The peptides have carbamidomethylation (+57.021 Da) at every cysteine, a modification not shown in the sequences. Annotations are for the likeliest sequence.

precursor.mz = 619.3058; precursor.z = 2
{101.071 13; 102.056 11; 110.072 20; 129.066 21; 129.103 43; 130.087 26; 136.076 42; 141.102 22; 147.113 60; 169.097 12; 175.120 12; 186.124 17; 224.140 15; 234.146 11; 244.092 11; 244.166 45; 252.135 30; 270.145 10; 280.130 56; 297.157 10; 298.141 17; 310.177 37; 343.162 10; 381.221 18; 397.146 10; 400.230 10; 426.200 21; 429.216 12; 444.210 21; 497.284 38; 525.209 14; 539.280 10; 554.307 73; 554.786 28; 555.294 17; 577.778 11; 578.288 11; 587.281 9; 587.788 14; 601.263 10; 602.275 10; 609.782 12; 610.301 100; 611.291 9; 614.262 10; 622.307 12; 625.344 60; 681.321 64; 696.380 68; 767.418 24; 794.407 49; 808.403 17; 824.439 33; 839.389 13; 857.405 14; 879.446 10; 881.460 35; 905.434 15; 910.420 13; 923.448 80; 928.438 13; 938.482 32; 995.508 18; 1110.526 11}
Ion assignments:
- 175.120: y1 +R
- 400.230: y4 +PGA
- 497.284: y5 +P
- 554.307: y6 +G
- 625.344: y7 +A
- 696.380: y8 +A
- 767.418: y9 +A
- 824.439: y10 +G
- 881.460: y11 +G
- 938.482: y12 +G
- 995.508: y13 +G
- 129.066: b2 +GA
- 397.146: b6-NH3
- 525.209: b8-NH3
- 101.071: a2
- 610.301: precursor-H2O(2+)
- 252.135: internal GPP
- 297.157: internal AAGP
Call: GANGGGGAAAGPPGAR [near certain]
Modified residues: none; Formula: C49H80N20O18; Monoisotopic mass: 1236.5959 Da; Share of listed intensity explained: 38%; Neutral mass: 1236.597 Da; Order not shown by the fragments: G1-A2, P13-A15

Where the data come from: Cleavage enzyme: trypsin. The spectra come from Q Exactive, and fragmentation was by HCD.